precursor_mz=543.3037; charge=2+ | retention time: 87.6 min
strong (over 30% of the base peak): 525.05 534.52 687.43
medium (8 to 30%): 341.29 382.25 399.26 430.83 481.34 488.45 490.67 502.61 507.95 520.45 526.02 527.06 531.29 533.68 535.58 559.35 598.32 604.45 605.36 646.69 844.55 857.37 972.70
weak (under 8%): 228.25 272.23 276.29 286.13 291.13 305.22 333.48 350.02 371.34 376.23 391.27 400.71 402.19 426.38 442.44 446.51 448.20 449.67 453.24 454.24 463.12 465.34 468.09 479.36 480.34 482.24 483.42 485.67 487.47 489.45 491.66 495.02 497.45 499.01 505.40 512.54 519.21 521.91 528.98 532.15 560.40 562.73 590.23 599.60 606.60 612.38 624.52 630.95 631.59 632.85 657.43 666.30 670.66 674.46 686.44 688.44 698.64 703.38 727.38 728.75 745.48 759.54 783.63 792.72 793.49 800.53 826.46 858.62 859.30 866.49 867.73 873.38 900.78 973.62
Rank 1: IGDLQAFVGR[Label:13C(6)15N(4)]
Est. probability: 99%
Competing matches: none
Elemental formula: C42[13C]6H78N10[15N]4O14
Precursor mass error: +2.2 ppm
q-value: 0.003
Protein's organism: Mus musculus
Order not shown by the fragments: G2-D3, G9-R10
Annotated peaks:
341.29 y3
488.45 y4
559.35 y5
687.43 y6
800.53 y7
972.70 y9
286.13 b3
399.26 b4
598.32 b6
745.48 b7
844.55 b8
382.25 b4-NH3
727.38 b7-H2O
826.46 b8-H2O
371.34 a4
534.52 p-H2O 2+
489.45 y4 M+1
560.40 y5 M+1
688.44 y6 M+1
973.62 y9 M+1

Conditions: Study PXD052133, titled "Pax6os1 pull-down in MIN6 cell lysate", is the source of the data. In terms of species, the sample is from Mus musculus. Recorded for this sample: strain: MIN6; material: cell lysate; treatment: RNA pull-down; bait: Pax6os1 (heavy) mixed with Slc16a1 3' UTR control (light). The proteins underwent trypsin digestion. Instrument = Orbitrap Fusion; fragmentation = CID. Fragment m/z values are accurate only to about 0.5.